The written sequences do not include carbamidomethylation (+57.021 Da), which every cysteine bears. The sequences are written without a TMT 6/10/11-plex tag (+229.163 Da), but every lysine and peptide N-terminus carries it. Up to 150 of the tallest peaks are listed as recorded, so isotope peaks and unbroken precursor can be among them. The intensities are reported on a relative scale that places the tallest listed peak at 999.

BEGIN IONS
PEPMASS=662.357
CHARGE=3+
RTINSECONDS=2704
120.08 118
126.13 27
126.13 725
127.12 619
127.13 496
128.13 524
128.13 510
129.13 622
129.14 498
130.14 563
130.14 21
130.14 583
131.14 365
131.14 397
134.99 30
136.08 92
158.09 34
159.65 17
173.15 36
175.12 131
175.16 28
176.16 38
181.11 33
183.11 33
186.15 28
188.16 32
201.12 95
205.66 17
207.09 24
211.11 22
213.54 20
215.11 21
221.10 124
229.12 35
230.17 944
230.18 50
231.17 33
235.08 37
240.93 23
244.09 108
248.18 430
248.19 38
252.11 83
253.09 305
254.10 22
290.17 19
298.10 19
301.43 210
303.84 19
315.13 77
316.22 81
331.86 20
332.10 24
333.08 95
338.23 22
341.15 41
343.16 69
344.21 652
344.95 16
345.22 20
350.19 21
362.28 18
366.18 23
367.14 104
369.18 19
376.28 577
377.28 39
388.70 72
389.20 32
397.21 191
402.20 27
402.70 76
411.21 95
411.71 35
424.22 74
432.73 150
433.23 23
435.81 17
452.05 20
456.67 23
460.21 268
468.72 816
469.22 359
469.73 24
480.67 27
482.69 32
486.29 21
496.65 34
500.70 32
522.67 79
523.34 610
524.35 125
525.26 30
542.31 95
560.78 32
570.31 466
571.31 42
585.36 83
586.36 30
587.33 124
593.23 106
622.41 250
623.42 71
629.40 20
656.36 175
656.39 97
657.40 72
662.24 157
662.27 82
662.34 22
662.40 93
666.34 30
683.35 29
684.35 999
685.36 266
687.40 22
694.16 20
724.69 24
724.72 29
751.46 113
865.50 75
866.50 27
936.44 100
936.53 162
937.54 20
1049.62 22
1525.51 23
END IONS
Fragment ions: [(684.35, "b4"), (230.17, "whole tag"), (468.72, "b6^2"), (126.13, "tag reporter"), (344.21, "b1"), (129.13, "tag reporter"), (127.12, "tag reporter"), (523.34, "y2"), (130.14, "tag reporter"), (376.28, "y1"), (130.14, "tag reporter"), (128.13, "tag reporter"), (128.13, "tag reporter"), (129.14, "tag reporter"), (127.13, "tag reporter"), (570.31, "b3"), (131.14, "tag reporter"), (131.14, "tag reporter"), (469.22, "b6^2 M+1"), (253.09, "HD internal"), (460.21, "b6-NH3^2"), (685.36, "b4 M+1"), (622.41, "y3"), (656.36, "prec-H2O^3"), (936.53, "y6"), (524.35, "y2 M+1"), (120.08, "imm. F"), (751.46, "y4"), (244.09, "EN internal"), (593.23, "PENHD internal"), (367.14, "NHD internal"), (936.44, "b6"), (201.12, "DI-CO internal"), (411.21, "b5^2"), (542.31, "a3"), (252.11, "NH internal"), (316.22, "a1"), (315.13, "ANE internal"), (402.70, "b5-NH3^2"), (865.50, "y5"), (623.42, "y3 M+1"), (343.16, "NEV internal"), (571.31, "b3 M+1"), (341.15, "PEN internal"), (377.28, "y1 M+1"), (411.71, "b5^2 M+1"), (229.12, "DI internal"), (231.17, "whole tag M+1"), (560.78, "b8^2"), (666.34, "b4-H2O"), (525.26, "b7^2"), (126.13, "tag reporter"), (866.50, "y5 M+1"), (402.20, "b5-H2O^2"), (469.73, "b6^2 M+2"), (366.18, "HDI internal"), (1049.62, "y7"), (254.10, "HD internal M+1"), (130.14, "tag reporter"), (345.22, "b1 M+1"), (937.54, "y6 M+1")]
Call: NPENHDIANEVFK
Match confidence: 0.99
Monoisotopic mass: 1984.0420 Da
Residues whose order the peaks leave open: P2-E3

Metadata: The biological material was derived from Mus musculus. Conditions of this sample: run type: fraction series; material: hippocampus; time: 12 months of age; extract: RIPA-insoluble fraction (8 M urea, 2% SDS); tmt mix: wild type and N40K transgenic; fraction: 32. The protease used was trypsin. These are HCD spectra acquired on Q Exactive HF.